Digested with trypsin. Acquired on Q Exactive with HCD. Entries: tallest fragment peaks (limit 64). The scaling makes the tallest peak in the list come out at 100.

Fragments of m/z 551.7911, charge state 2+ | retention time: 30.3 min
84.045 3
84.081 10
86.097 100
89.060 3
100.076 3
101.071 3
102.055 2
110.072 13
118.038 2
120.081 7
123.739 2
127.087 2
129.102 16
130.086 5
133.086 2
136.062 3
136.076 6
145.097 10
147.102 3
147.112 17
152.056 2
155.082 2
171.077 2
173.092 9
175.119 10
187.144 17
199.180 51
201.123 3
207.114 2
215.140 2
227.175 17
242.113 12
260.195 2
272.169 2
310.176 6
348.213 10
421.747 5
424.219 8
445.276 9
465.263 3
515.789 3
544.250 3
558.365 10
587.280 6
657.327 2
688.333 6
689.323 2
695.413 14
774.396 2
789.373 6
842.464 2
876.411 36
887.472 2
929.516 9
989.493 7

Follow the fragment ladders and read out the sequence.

At charge 2+, a precursor m/z of 551.7911 gives a neutral mass of 1101.568 Da.

The y ions, taken from the C-terminus, build up from water plus a proton (19.018):
y1 147.112: +128.094 = K
y2 310.176: +163.064 = Y
y3 424.219: +114.043 = N
y4 587.280: +163.061 = Y
y5 688.333: +101.053 = T
y6 789.373: +101.040 = T
y7 876.411: +87.038 = S
y8 989.493: +113.082 = L/I
Intact peptide (MH+) less the final y ion: 113.08 = L/I

The match is ILSTTYNYK (calculated mass 1101.571 Da). The ladders do not distinguish L from I.

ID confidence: 99%
Matched peaks:
imm(K-NH3): 84.081
imm(L/I): 86.097
y1-H2O: 129.102
y1-NH3: 130.086
imm(Y): 136.076
y1: 147.112
a2: 199.180
int(LS): 201.123
b2: 227.175
y2: 310.176
y3: 424.219
y4: 587.280
y5: 688.333
y6: 789.373
y7: 876.411
y8: 989.493